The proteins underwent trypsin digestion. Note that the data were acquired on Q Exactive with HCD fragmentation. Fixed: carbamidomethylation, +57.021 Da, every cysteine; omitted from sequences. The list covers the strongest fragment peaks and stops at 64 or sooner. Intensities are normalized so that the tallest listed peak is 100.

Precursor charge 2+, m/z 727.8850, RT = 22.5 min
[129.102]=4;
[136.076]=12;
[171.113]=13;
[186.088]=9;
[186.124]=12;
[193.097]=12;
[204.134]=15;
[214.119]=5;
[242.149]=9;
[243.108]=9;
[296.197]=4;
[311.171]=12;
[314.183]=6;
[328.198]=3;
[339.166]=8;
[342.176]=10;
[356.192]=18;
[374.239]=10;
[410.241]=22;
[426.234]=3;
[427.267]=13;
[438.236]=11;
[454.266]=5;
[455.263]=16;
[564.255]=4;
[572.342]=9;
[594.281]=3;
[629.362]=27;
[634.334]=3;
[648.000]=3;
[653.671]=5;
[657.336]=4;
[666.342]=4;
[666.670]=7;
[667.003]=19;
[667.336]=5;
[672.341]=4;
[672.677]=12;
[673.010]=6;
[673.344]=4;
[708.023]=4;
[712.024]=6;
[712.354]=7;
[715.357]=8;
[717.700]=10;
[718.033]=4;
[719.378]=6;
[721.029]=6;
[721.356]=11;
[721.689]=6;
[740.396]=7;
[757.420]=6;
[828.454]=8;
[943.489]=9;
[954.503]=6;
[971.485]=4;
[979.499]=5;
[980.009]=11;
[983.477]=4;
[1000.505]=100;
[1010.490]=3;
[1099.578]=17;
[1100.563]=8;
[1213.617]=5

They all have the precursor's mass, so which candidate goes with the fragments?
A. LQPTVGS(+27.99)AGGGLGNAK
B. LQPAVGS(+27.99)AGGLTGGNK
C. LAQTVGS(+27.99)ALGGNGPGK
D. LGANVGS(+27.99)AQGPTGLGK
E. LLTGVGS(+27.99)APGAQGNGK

D, peptide LGANVGS(+27.99)AQGPTGLGK. The number of matched b and y ions is 2 for A, 3 for B, 1 for C, 14 for D and 1 for E.

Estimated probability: 90%
Peak annotations:
y1-H2O: 129.102
b2: 171.113
AN internal: 186.088
y2-H2O: 186.124
y2: 204.134
NV internal: 214.119
b3: 242.149
GAN internal: 243.108
a4: 328.198
b4-NH3: 339.166
GANV internal: 342.176
b4: 356.192
y4: 374.239
PTGLG internal: 426.234
a5: 427.267
b5-NH3: 438.236
b5: 455.263
y6: 572.342
y7: 629.362
precursor-NH3++: 719.378
y8-NH3: 740.396
y8: 757.420
y9: 828.454
y10: 943.489
y11-NH3: 983.477
y11: 1000.505
y12: 1099.578
y13: 1213.617